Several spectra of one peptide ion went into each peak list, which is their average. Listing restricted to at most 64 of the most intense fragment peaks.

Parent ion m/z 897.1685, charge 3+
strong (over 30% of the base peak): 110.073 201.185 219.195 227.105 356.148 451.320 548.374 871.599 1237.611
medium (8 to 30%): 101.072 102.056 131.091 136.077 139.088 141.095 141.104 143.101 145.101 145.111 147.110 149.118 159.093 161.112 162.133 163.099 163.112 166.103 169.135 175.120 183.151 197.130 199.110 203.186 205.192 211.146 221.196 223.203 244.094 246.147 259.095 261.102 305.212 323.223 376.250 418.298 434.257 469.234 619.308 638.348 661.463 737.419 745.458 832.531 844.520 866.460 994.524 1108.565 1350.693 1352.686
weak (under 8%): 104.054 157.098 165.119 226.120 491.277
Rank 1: (itraq8)-EGFVEQNEIPEELPLLPK(itraq8)
ID confidence: 99%
Modified residues: an iTRAQ 8-plex tag on the N-terminus and an iTRAQ 8-plex tag on K18 | From protein: Chorismate pyruvate-lyase (ubiC, P26602) | Location: 53-70 | Taxon: Escherichia coli
Peak annotations:
m/z 451.320: y1
m/z 548.374: y2
m/z 661.463: y3
m/z 871.599: y5
m/z 434.257: b1
m/z 491.277: b2
m/z 638.348: b3
m/z 737.419: b4
m/z 866.460: b5
m/z 994.524: b6
m/z 1108.565: b7
m/z 1237.611: b8
m/z 1350.693: b9
m/z 356.148: internal PEE
m/z 469.234: internal EIPE
m/z 101.072: imm. Q
m/z 102.056: imm. E
m/z 305.212: tag ion

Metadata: The biological source of the sample is Escherichia coli. The method of fragmentation was HCD.